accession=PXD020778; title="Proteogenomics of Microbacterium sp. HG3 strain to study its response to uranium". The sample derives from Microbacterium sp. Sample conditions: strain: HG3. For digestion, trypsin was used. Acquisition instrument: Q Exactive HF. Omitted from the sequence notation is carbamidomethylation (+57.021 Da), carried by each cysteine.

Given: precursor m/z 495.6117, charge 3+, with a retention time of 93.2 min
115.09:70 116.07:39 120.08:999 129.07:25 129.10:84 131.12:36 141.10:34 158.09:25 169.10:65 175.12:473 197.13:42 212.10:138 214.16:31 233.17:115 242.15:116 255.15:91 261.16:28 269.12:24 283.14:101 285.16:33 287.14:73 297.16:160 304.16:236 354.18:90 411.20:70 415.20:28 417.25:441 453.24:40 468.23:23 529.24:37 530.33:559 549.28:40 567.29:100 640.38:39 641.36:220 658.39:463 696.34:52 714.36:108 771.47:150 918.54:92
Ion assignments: y1 at 175.12; y2 at 304.16; y3 at 417.25; y4 at 530.33; y5 at 658.39; y6 at 771.47; y7 at 918.54; b3 at 212.10; b4 at 283.14; b5 at 411.20; b7 at 567.29; b8 at 714.36; y1-NH3 at 158.09; y2-NH3 at 287.14; y5-H2O at 640.38; y5-NH3 at 641.36; b7-H2O at 549.28; a4 at 255.15; int PA-CO at 141.10; int PA at 169.10; int LQ-CO at 214.16; int FL-CO at 233.17; int LQ at 242.15; int FL at 261.16; int QGV at 285.16; int PAQ at 297.16; int GPAQ at 354.18; int PAQGV at 453.24; immonium F at 120.08
Peptide call: GGPAQGVFLQILER
Posterior probability: 0.99
Other contenders: nothing close
Chemical formula: C67H109N19O19
Monoisotopic mass: 1483.8147 Da
Intensity explained: 92%
Cleavages seen: 10 of 13
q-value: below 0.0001
Measured neutral mass: 1483.813 Da